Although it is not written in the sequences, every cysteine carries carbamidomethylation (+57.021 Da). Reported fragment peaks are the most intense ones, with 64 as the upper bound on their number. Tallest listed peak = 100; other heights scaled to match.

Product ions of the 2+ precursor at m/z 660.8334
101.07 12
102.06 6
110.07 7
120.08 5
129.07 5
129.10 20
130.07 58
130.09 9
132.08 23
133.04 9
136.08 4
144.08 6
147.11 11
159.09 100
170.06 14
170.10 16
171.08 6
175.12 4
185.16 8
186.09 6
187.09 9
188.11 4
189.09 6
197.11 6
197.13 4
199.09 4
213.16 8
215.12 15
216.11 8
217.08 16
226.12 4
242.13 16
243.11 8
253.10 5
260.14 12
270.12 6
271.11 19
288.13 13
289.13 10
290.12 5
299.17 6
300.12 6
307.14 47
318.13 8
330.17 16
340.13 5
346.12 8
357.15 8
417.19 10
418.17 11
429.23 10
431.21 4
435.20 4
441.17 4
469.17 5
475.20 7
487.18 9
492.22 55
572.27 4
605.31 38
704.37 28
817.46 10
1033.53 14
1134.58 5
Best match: WTSEIVIGQCK [0.99]
Modifications: only the fixed ones
Monoisotopic mass: 1319.6544 Da
Mass error: -1.6 ppm
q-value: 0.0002
Precursor neutral mass: 1319.652 Da
Stretches of unproven order: S3-E4
Peaks accounted for: y(1) (147.11), y(2) (307.14), y(3) (435.20), y(4) (492.22), y(5) (605.31), y(6) (704.37), y(7) (817.46), y(9) (1033.53), y(10) (1134.58), b(2) (288.13), y(1)-H2O (129.10), y(1)-NH3 (130.09), y(2)-H2O (289.13), y(2)-NH3 (290.12), y(3)-H2O (417.19), y(3)-NH3 (418.17), y(4)-NH3 (475.20), b(2)-H2O (270.12), b(3)-H2O (357.15), a(2) (260.14), internal TS-H2O (171.08), internal IV-CO (185.16), internal GQ (186.09), internal TS (189.09), internal IV (213.16), internal SE (217.08), internal IGQ (299.17), internal TSE-H2O (300.12), internal TSE (318.13), internal SEI (330.17), internal GQC (346.12), internal SEIV (429.23), internal TSEI (431.21), Q immonium (101.07), E immonium (102.06), C(cam) immonium (133.04), W immonium (159.09)

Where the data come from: The specimen is from Rattus norvegicus. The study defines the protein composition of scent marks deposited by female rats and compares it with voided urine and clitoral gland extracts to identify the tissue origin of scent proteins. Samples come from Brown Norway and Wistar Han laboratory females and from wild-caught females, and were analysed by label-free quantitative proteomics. Recorded for this sample: method: nanoLC-MS/MS, data-dependent acquisition, label-free. Proteins were proteolysed with trypsin.